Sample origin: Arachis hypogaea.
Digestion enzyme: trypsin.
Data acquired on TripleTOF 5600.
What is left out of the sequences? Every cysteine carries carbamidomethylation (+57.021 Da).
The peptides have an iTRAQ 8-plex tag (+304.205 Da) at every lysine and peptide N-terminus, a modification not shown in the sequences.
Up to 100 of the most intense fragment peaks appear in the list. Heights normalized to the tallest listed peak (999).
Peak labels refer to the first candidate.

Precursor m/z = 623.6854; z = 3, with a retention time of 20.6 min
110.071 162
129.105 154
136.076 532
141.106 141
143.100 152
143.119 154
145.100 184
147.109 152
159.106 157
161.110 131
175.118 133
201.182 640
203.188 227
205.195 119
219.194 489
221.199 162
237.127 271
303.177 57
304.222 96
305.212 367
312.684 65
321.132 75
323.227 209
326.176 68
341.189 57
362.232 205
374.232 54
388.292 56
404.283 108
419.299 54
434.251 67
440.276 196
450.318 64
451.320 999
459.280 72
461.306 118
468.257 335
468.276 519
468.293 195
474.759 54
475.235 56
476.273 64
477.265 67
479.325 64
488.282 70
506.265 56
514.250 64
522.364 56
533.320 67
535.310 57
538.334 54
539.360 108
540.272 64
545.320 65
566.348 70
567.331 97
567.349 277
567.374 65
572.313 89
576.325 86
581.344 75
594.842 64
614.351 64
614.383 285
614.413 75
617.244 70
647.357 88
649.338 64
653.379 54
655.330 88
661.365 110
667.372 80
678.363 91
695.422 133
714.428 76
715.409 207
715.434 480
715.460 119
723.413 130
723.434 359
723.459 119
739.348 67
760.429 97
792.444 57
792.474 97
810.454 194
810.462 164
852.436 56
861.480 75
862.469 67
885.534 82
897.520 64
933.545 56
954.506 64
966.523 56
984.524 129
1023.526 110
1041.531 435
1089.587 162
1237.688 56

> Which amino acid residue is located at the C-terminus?
K (lysine).

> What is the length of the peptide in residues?
Peptide length = 12 residues.

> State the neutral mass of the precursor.
1868.034 Da, found by subtracting 1.00728 from the m/z and multiplying the difference by 3.

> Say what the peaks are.
136.076 = Y immonium; 305.212 = tag ion; 440.276 = a1; 451.320 = y1; 468.276 = b1; 539.360 = a2; 567.349 = b2; 614.351 = y9-H2O++; 614.383 = y2; 715.434 = y3; 723.434 = b4; 792.444 = b5-H2O; 810.462 = b5; 885.534 = y5; 966.523 = b7-H2O; 984.524 = b7; 1023.526 = b8-H2O; 1041.531 = b8; 1237.688 = b10-H2O

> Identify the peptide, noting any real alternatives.
YVGVSSSGITYK (0.99)